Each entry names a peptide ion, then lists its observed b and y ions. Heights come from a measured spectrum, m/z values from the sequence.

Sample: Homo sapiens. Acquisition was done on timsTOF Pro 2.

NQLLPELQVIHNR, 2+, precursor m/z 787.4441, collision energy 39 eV
  243.109	56 (b2)
  356.193	100 (b3)
  426.221	29 (y3)
  469.277	22 (b4)
  539.305	15 (y4)
  566.330	29 (b5)
  638.373	6 (y5)
  766.432	6 (y6)
  879.516	21 (y7)
  936.515	21 (b8)
  1008.559	13 (y8)
  1035.583	27 (b9)
  1105.611	40 (y9)
  1148.667	14 (b10)
  1218.695	26 (y10)
  1331.779	5 (y11)

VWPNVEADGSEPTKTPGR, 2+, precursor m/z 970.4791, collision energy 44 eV
  329.193	82 (y3)
  430.241	50 (y4)
  1144.559	46 (y11)
  1215.596	82 (y12)
  1344.639	100 (y13)
  1510.717	66 (b14)
  1654.803	21 (y16)

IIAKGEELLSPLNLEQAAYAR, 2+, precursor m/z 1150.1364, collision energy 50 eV
  298.213	48 (b3)
  426.307	25 (b4)
  612.372	25 (b6)
  679.352	25 (y6)
  741.414	80 (b7)
  854.498	55 (b8)
  921.479	23 (y8)
  967.582	100 (b9)
  1035.522	45 (y9)
  1054.614	50 (b10)
  1148.606	23 (y10)
  1151.667	23 (b11)
  1245.659	27 (y11)
  1332.691	95 (y12)
  1378.794	25 (b13)
  1445.775	68 (y13)

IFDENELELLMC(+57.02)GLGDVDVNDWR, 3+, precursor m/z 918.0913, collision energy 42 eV
  361.198	62 (y2)
  505.229	39 (b4)
  590.268	42 (y4)
  623.297	100 (y11^2+)
  703.312	33 (y12^2+)
  748.315	15 (b6)
  804.363	15 (y6)
  861.399	33 (b7)
  990.441	38 (b8)
  1075.480	67 (y9)
  1103.526	14 (b9)
  1188.564	53 (y10)
  1216.610	35 (b10)
  1245.586	51 (y11)
  1405.616	17 (y12)
  1536.657	92 (y13)

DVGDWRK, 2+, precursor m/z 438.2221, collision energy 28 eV
  272.124	8 (b3)
  489.293	100 (y3)
  573.230	14 (b5)
  604.320	7 (y4)
  661.342	92 (y5)
  760.410	9 (y6)

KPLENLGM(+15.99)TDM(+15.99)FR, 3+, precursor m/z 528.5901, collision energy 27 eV
  226.155	12 (b2)
  322.187	37 (y2)
  468.282	11 (b4)
  469.223	28 (y3)
  500.760	27 (b9^2+)
  501.723	33 (y8^2+)
  558.744	6 (y9^2+)
  582.325	80 (b5)
  584.250	13 (y4)
  685.297	100 (y5)
  695.409	13 (b6)
  728.334	13 (y12^2+)
  752.430	29 (b7)
  832.333	7 (y6)
  889.354	10 (y7)
  899.466	6 (b8)
  1116.481	12 (y9)

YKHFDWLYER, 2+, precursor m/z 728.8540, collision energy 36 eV
  292.166	44 (b2)
  304.162	64 (y2)
  429.224	40 (b3)
  467.225	38 (y3)
  576.293	100 (b4)
  580.309	13 (y4)
  691.320	12 (b5)
  766.388	62 (y5)
  881.415	28 (y6)
  1028.484	47 (y7)
  1165.542	93 (y8)

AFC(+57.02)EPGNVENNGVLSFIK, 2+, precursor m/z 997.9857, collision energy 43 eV
  219.113	52 (b2)
  260.197	57 (y2)
  379.143	87 (b3)
  407.265	52 (y3)
  494.297	71 (y4)
  508.186	100 (b4)
  605.239	38 (b5)
  607.381	75 (y5)
  706.450	12 (y6)
  763.471	25 (y7)
  776.303	14 (b7)
  875.372	65 (b8)
  877.514	23 (y8)
  991.557	28 (y9)
  1118.457	63 (b10)
  1120.600	42 (y10)
  1219.668	40 (y11)
  1232.500	45 (b11)
  1289.521	59 (b12)
  1333.711	12 (y12)
  1388.590	67 (b13)
  1390.733	12 (y13)
  1487.785	55 (y14)
  1501.674	62 (b14)
  1588.706	13 (b15)
  1616.828	13 (y15)

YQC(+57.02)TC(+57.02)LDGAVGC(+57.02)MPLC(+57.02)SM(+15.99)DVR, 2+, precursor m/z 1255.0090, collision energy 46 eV
  452.160	32 (b3)
  713.238	25 (b5)
  783.312	80 (y6)
  993.449	65 (y8)
  1168.476	30 (b10)
  1225.498	98 (b11)
  1284.520	30 (y10)
  1341.542	100 (y11)

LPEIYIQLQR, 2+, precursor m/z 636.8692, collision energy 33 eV
  303.178	24 (y2)
  340.187	93 (b3)
  416.262	48 (y3)
  453.271	22 (b4)
  544.320	54 (y4)
  616.334	28 (b5)
  657.404	94 (y5)
  729.418	10 (b6)
  820.468	100 (y6)
  857.477	10 (b7)
  933.552	52 (y7)
  1062.594	60 (y8)
  1159.647	19 (y9)

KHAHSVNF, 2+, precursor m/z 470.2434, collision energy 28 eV
  280.129	100 (y2)
  337.198	27 (b3)
  379.198	24 (y3)
  474.257	22 (b4)
  561.289	89 (b5)
  603.289	49 (y5)
  660.358	49 (b6)
  674.326	93 (y6)
  774.401	58 (b7)
  811.385	78 (y7)